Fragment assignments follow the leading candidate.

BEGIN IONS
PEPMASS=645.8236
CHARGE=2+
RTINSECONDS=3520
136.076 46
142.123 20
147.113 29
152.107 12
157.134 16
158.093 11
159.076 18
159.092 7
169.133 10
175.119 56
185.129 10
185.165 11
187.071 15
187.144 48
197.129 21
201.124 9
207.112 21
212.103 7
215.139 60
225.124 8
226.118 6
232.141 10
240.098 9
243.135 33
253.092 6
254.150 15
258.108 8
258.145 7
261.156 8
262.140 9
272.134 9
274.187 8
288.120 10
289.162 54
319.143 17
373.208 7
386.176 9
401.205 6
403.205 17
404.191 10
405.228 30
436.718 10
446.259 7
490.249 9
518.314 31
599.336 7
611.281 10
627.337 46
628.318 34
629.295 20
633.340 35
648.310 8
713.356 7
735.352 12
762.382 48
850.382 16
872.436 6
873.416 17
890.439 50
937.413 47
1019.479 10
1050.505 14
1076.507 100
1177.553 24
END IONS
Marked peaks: 158.093 (y1-17), 159.076 (int(TG)), 175.119 (y1), 187.071 (int(GE)), 187.144 (a2), 197.129 (b2-18), 215.139 (b2), 240.098 (int(EQ-18)), 254.150 (b3-18), 258.108 (int(EQ)), 274.187 (y2), 288.120 (int(TGE)), 373.208 (a4), 401.205 (b4), 405.228 (y3), 436.718 (y7-18^2), 518.314 (y4), 633.340 (y5), 762.382 (y6), 872.436 (y7-18), 873.416 (y7-17), 890.439 (y7), 1019.479 (y8), 1076.507 (y9), 1177.553 (y10)
Likeliest peptide: LTGEQEDIMVR (prob. 0.99)
Modified residues: none
Precursor mass error: +3.2 ppm
Intensity explained: 51%
Bonds covered: 10 of 10
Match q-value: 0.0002
Observed mass: 1289.633 Da
Order not fixed by the main ion series: none

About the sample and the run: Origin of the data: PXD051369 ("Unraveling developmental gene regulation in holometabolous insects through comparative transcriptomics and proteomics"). This one is from Bombyx mori. The sample: material: whole animal; time: egg, freshly laid (white); stage: egg. The peptides result from digestion with trypsin. Data were collected with HCD fragmentation on Orbitrap Exploris 480.